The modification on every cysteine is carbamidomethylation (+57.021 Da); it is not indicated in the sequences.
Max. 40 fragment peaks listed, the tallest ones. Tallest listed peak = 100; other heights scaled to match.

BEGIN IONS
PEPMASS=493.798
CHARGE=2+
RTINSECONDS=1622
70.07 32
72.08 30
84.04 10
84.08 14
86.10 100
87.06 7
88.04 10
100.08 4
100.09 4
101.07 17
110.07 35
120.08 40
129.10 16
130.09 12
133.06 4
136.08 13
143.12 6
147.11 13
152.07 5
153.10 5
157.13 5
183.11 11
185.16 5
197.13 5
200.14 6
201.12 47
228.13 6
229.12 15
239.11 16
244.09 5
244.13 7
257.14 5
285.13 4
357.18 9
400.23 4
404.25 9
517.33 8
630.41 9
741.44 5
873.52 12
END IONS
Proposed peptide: LDQLLGTVK
Match confidence: 99%
Alternative assignments: none
Molecular formula: C44H79N11O14; Protein: Phenylacetate-coenzyme A ligase (paaK, E6MEZ0); Residues: 410-418
Peak identities: 147.11 y(1), 404.25 y(4), 517.33 y(5), 630.41 y(6), 873.52 y(8), 229.12 b(2), 357.18 b(3), 129.10 y(1)-H2O, 130.09 y(1)-NH3, 741.44 y(7)-NH3, 201.12 a(2), 244.09 internal DQ, 72.08 V immonium, 84.04 Q-NH3 immonium, 84.08 K-NH3 immonium, 86.10 L/I immonium, 88.04 D immonium, 101.07 Q immonium

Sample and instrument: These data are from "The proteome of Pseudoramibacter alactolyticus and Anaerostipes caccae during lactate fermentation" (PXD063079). Organisms in this study: Anaerostipes caccae and Pseudoramibacter alactolyticus. Sample conditions: material: cells; time: mid-exponential phase. For digestion, trypsin was used. Spectra were recorded on Q Exactive using HCD fragmentation.